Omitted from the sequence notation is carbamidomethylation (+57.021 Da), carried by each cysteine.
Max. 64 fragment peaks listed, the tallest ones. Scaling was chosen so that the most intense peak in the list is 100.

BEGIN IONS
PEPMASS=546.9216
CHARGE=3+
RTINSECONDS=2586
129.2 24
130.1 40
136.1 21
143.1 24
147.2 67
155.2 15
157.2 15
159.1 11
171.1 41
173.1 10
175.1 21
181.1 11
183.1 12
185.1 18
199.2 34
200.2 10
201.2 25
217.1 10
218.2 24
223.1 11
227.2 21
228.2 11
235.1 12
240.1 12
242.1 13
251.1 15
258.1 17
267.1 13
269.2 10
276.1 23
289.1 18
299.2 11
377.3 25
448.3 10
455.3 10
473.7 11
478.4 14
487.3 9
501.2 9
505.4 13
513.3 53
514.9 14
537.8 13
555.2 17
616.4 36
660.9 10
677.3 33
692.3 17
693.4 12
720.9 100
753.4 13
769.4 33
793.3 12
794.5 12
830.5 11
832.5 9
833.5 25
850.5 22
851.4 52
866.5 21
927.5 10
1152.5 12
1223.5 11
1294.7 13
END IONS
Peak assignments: 129.2 = y1-H2O+; 130.1 = y1-NH3+; 136.1 = imm. Y; 147.2 = y1+; 171.1 = a2+; 181.1 = b2-H2O+; 199.2 = b2+; 218.2 = y2+; 258.1 = a3+; 289.1 = y3+; 473.7 = y9++ or b8-H2O++; 487.3 = y5-H2O+; 505.4 = y5+; 513.3 = y14+++; 555.2 = y10++; 677.3 = y12++; 720.9 = y13++; 769.4 = y14++
Proposed peptide: TPSDEYRDGISEAAK
Probability: 99%
Modified residues: none
Formula: C68H107N19O28
Monoisotopic mass: 1637.7533 Da
Mass error: -6.3 ppm
Matched intensity: 44%
Backbone bonds with an ion: 8 of 14
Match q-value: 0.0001
Protein: Ribosome assembly factor mrt4 (AB1Y20_014241, A0AB34IH36)
Position in protein: 80-94
Protein's organism: Prymnesium parvum
Neutral mass: 1637.743 Da

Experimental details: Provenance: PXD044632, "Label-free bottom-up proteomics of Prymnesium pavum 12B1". Sample from Prymnesium parvum. Experimental condition: strain: 12B1; material: lyophilized cell pellet; extract: tryptic peptides (urea/SDS lysate). Enzymatic digestion was performed using trypsin. MS2 spectra: HCD, acquired on Orbitrap Fusion. Fragment m/z values are accurate only to about 0.5.